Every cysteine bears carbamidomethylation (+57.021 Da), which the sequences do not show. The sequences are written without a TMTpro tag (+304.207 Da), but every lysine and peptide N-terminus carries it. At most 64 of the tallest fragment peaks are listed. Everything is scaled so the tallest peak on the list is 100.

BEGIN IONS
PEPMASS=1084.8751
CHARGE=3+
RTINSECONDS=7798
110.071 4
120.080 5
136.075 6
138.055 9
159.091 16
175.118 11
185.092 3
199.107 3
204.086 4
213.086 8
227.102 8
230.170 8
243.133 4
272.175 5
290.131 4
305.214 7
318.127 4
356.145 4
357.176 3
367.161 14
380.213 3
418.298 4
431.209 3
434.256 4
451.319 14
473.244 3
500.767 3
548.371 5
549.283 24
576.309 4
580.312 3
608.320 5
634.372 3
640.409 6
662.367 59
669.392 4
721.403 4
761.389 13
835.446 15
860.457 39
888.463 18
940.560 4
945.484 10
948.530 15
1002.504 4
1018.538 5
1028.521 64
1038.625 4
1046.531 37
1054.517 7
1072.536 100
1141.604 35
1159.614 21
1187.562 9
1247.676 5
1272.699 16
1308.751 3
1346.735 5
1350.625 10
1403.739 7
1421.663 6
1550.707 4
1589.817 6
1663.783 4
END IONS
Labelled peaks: 175.118 -> y1; 576.309 -> y5; 761.389 -> y7; 860.457 -> y8; 1072.536 -> y10; 1187.562 -> y11; 1350.625 -> y12; 1421.663 -> y13; 1550.707 -> y14; 1663.783 -> y15; 434.256 -> b1; 549.283 -> b2; 662.367 -> b3; 888.463 -> b5; 945.484 -> b6; 1046.531 -> b7; 1159.614 -> b8; 1272.699 -> b9; 1403.739 -> b10; 1589.817 -> b11; 1054.517 -> y10-H2O; 1028.521 -> b7-H2O; 1141.604 -> b8-H2O; 634.372 -> a3; 1018.538 -> a7; 185.092 -> internal DP-CO; 199.107 -> internal PE-CO; 213.086 -> internal DP; 227.102 -> internal PE; 243.133 -> internal LE; 290.131 -> internal MW-CO; 318.127 -> internal MW; 431.209 -> internal IMW; 136.075 -> Imm-Y; 159.091 -> Imm-W; 305.214 -> whole tag
Candidate: EDLPEGTIIMWLEAYDPDVGQSSQVR 0.99
Molecular formula: C137[13C]7H223N33[15N]2O48S
Cleavages seen: 19 of 25
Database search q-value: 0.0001
Taxon: Mus musculus
Stretches of unproven order: P4-E5, P17-D18, G20-Q21, S22-V25
Looks chimeric with: TDSINILADVLPEEMPTTVLQSMK/3 at m/z 1085.26, with 451.319 -> y1; 608.320 -> b3; 669.392 -> y3; 721.403 -> b4; 835.446 -> b5; 948.530 -> b6; 1247.676 -> b9; 1308.751 -> y9

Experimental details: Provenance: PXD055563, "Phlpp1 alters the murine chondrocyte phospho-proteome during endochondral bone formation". Sample source (organism): Mus musculus. Experimental condition: material: chondrocytes; extract: total protein (unenriched); fraction: 08. The proteins underwent trypsin digestion. Data acquired on Orbitrap Fusion Lumos.